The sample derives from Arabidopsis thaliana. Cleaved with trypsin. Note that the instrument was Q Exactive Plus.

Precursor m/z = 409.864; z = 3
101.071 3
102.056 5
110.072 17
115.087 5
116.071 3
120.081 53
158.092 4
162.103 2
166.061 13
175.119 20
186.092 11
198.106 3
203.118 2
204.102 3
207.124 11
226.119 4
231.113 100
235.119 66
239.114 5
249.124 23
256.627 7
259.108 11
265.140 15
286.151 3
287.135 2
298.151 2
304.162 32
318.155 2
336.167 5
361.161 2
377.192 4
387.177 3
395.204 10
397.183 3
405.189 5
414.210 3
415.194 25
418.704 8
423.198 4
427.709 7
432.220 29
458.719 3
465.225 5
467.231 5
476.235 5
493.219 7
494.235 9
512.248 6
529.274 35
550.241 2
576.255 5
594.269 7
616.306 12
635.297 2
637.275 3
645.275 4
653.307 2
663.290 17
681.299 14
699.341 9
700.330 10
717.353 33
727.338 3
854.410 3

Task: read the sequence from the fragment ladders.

For the precursor at m/z 409.864 in charge state 3+, the neutral mass is 1226.570 Da.

y series from the C-terminal end, starting value H2O + H+ (19.018):
y1 175.119: +156.101 = R
y2 304.162: +129.043 = E
y3 432.220: +128.058 = Q
y4 529.274: +97.054 = P
y5 616.306: +87.032 = S
y6 717.353: +101.047 = T
y7 854.410: +137.057 = H
Subtracting the last y ion from MH+: 373.17 = a gap that this step does not resolve

What the steps support is (373.17 Da)HTSPQER; they leave the rest open.

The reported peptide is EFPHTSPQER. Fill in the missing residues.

The gap of 373.17 is EFP, calculated 373.164.
Calculated mass 1226.568 Da; observed 1226.570 Da.

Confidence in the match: near certain, 99%
Ion assignments: 175.119 [y1]; 304.162 [y2]; 432.220 [y3]; 529.274 [y4]; 265.140 [y4(2+)]; 616.306 [y5]; 717.353 [y6]; 854.410 [y7]; 427.709 [y7(2+)]; 476.235 [y8(2+)]; 158.092 [y1-NH3]; 286.151 [y2-H2O]; 287.135 [y2-NH3]; 414.210 [y3-H2O]; 415.194 [y3-NH3]; 512.248 [y4-NH3]; 256.627 [y4-NH3(2+)]; 699.341 [y6-H2O]; 700.330 [y6-NH3]; 418.704 [y7-H2O(2+)]; 467.231 [y8-H2O(2+)]; 259.108 [b2-H2O]; 493.219 [b4-H2O]; 594.269 [b5-H2O]; 681.299 [b6-H2O]; 102.056 [a1]; 249.124 [a2]; 207.124 [int PH-CO]; 226.119 [int PQ]; 235.119 [int PH]; 239.114 [int HT]; 318.155 [int PHT-H2O]; 336.167 [int PHT]; 423.198 [int PHTS]; 101.071 [immonium Q]; 110.072 [immonium H]; 120.081 [immonium F]